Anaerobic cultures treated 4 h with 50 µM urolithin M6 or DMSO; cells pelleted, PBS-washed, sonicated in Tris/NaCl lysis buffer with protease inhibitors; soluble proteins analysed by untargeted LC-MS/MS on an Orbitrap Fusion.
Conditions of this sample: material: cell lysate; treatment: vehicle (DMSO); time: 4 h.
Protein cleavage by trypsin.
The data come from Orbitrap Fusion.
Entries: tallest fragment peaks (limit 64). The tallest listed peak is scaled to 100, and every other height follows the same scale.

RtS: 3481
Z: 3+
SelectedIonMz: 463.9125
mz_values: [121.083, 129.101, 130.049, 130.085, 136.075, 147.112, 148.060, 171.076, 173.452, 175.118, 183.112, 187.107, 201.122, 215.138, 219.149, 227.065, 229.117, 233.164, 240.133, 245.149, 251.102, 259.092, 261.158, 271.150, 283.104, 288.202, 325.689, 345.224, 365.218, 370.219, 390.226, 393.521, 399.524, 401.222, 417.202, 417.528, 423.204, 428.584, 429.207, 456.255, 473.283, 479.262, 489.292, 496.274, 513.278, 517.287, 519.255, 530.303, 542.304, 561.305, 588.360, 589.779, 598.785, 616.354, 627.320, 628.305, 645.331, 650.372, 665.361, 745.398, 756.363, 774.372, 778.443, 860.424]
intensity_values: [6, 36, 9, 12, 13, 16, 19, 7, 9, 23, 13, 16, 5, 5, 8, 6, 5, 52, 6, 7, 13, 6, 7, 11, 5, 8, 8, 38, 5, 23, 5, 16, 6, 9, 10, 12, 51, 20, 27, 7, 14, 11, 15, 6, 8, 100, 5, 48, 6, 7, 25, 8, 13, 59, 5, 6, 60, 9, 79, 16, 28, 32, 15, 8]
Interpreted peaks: 175.118 y1+, 288.202 y2+, 345.224 y3+, 473.283 y4+, 530.303 y5+, 645.331 y6+, 774.372 y7+, 271.150 b2+, 370.219 b3+, 517.287 b4+, 616.354 b5+, 745.398 b6+, 860.424 b7+, 456.255 y4-NH3+, 513.278 y5-NH3+, 627.320 y6-H2O+, 628.305 y6-NH3+, 756.363 y7-H2O+, 489.292 a4+, 588.360 a5+, 201.122 internal-VE-CO, 229.117 internal-VE
Rank 1: NRVFVEDGQGIR [confident, 99%]
Modified residues: none; Formula: C59H96N20O19; Monoisotopic mass: 1388.7161 Da; Precursor error: -0.3 ppm; Backbone bonds with an ion: 10 of 11; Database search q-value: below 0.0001; Observed mass: 1388.716 Da